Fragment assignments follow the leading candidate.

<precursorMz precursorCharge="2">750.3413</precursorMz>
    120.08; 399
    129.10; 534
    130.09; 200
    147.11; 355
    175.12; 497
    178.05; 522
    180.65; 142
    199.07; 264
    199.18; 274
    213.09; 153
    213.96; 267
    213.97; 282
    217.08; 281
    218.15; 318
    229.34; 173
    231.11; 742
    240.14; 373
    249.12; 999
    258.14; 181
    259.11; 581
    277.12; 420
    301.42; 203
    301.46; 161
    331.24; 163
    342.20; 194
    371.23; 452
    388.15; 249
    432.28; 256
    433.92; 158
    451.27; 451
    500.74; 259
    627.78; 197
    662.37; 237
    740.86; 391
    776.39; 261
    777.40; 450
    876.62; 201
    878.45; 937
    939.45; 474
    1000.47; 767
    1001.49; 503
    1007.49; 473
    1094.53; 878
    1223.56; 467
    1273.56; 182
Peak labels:
| m/z | ion |
|---|---|
| 147.11 | y1 +K |
| 218.15 | y2 +A |
| 331.24 | y3 +I |
| 432.28 | y4 +T |
| 662.37 | y6 +TE |
| 777.40 | y7 +D |
| 878.45 | y8 +T |
| 1007.49 | y9 +E |
| 1094.53 | y10 +S |
| 1223.56 | y11 +E |
| 277.12 | b2 +EF |
| 129.10 | y1-H2O |
| 130.09 | y1-NH3 |
| 259.11 | b2-H2O |
| 388.15 | b3-H2O |
| 249.12 | a2 |
| 199.07 | internal ES-H2O |
| 217.08 | internal ES |
| 120.08 | immonium F |
Ranked matches:
1) EFESETDTETIAK (prob. 99%)
Mods: none
Molecular formula: C63H98N14O28
Mass error: +0.4 ppm
Share of listed intensity explained: 50%
Backbone bonds with an ion: 10 of 12
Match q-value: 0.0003
Protein match: Glutamine--fructose-6-phosphate aminotransferase [isomerizing] 1 isoform X1 (gfpt1, A0AC58G7W6)
Location: 142-154
Protein's organism: Danio rerio
Neutral mass: 1498.668 Da
Termini: one end was not made by the enzyme
Residues the ladder does not order: E1-F2, T8-E9

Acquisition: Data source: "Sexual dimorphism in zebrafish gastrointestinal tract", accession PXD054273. Sample organism: Danio rerio. Recorded for this sample: material: gastrointestinal tract. Proteins were proteolysed with trypsin. MS2 spectra: HCD, acquired on Q Exactive HF.